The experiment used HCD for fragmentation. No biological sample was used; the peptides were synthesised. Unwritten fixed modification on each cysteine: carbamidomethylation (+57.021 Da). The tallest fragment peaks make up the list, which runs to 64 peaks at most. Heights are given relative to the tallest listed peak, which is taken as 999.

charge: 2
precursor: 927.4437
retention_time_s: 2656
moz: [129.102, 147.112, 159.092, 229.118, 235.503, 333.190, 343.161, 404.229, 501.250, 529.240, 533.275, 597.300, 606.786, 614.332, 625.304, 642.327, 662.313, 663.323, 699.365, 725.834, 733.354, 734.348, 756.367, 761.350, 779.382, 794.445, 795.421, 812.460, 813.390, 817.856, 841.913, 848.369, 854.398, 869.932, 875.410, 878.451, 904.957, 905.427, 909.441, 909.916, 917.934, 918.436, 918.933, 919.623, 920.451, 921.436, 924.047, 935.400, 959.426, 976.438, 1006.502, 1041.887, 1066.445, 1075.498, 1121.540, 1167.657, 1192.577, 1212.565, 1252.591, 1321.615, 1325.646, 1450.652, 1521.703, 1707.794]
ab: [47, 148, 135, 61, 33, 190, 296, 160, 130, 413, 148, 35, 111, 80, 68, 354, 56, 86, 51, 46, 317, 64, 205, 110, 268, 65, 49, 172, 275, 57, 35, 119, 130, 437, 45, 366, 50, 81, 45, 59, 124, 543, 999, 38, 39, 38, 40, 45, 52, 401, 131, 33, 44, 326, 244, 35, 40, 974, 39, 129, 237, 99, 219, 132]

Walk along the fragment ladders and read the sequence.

Precursor m/z = 927.4437, charge = 2+, neutral mass = 1852.873 Da.

y ions read from the C-terminal end; the starting point is water plus a proton (19.018):
y1 147.112: +128.094 = K
y2 333.190: +186.078 = W
y3 404.229: +71.039 = A
y4 533.275: +129.046 = E
y5 662.313: +129.038 = E
y6 733.354: +71.041 = A
y7 848.369: +115.015 = D
y8 976.438: +128.069 = Q
y9 1075.498: +99.060 = V
y10 1212.565: +137.067 = H
y11 1325.646: +113.081 = L/I
Intact peptide (MH+) less the final y ion: 528.23 = a gap that this step does not resolve

b series, read from the N-terminus, beginning at a proton (1.007):
b2 229.118: +228.111 = a gap (could be D + L/I, or E + V, or M + P, in either order)
b3 343.161: +114.043 = N
b4 529.240: +186.079 = W
b5 642.327: +113.087 = L/I
b6 779.382: +137.055 = H
b7 878.451: +99.069 = V
b8 1006.502: +128.051 = Q
b9 1121.540: +115.038 = D
b10 1192.577: +71.037 = A
b11 1321.615: +129.038 = E
b12 1450.652: +129.037 = E
b13 1521.703: +71.051 = A
b14 1707.794: +186.091 = W
How far from the last b ion to MH+ minus water? 128.08 = K

The steps fix <gap 228.111>NWLHVQDAEEAWK, where a mass stands for residues that they leave open. L = Leu or Ile.

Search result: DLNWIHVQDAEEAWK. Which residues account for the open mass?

228.111: DL, 228.111 by calculation
The whole peptide comes to 1852.874 Da, against 1852.873 measured.

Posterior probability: 0.99
Identified fragments: parent-NH3^2+ = 918.933, y10 = 1212.565, parent-H2O^2+ = 918.436, y14^2+ = 869.932, b4 = 529.240, y8 = 976.438, b7 = 878.451, b5 = 642.327, y9 = 1075.498, y6 = 733.354, b3 = 343.161, y13^2+ = 813.390, b6 = 779.382, b9 = 1121.540, y11 = 1325.646, b13 = 1521.703, y12^2+ = 756.367, y2 = 333.190, y3 = 404.229, y1 = 147.112, y4 = 533.275, imm W = 159.092, b14 = 1707.794, b8 = 1006.502, b14^2+ = 854.398, b11 = 1321.615, y7 = 848.369, y10^2+ = 606.786, b13^2+ = 761.350, b12 = 1450.652, y11^2+ = 663.323, a5 = 614.332, b5-NH3 = 625.304, b2 = 229.118, y5 = 662.313, y1-H2O = 129.102, b12^2+ = 725.834, b10 = 1192.577